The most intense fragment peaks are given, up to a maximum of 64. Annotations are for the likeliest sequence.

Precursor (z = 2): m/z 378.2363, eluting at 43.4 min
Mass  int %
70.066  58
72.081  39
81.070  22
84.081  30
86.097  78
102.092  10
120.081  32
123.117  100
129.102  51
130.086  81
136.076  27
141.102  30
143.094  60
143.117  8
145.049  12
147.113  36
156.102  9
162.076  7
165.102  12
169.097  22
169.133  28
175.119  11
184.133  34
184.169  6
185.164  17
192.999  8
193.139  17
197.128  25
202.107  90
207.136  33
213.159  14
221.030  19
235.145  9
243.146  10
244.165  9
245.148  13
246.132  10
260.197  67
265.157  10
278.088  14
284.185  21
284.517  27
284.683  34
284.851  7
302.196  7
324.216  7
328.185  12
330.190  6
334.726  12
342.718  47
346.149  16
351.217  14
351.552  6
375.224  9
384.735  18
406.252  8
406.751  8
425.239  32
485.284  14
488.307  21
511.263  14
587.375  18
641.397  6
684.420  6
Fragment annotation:
y(1) 147.113
y(2) 260.197
y(3) 375.224
y(4) 488.307
y(5) 587.375
y(6)^2+ 342.718
b(2) 169.097
y(1)-H2O 129.102
y(1)-NH3 130.086
a(2) 141.102
VLD internal 328.185
PVLD internal 425.239
immonium P 70.066
immonium V 72.081
immonium K-NH3 84.081
immonium L/I 86.097
Matches:
1) APVLDLK (confidence 99%)
Mods: none; Chemical formula: C35H62N8O10; Calculated mass: 754.4589 Da; Mass error: -1.1 ppm; Intensity explained: 41%; Backbone bonds with an ion: 6 of 6; Taxon: Ectocarpus siliculosus; Observed mass: 754.458 Da; Termini: one end was not made by the enzyme; Stretches of unproven order: none

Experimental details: Organism(s): Ectocarpus siliculosus. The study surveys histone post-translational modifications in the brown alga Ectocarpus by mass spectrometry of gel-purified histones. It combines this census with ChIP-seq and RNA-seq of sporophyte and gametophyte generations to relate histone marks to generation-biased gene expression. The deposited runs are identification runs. Experimental condition: strain: Ec32; material: histones from isolated nuclei; extract: acid-extracted histones, SDS-PAGE gel band, protease digest. The proteins underwent trypsin digestion. Mass spectrometer Q Exactive HF-X, fragmentation HCD.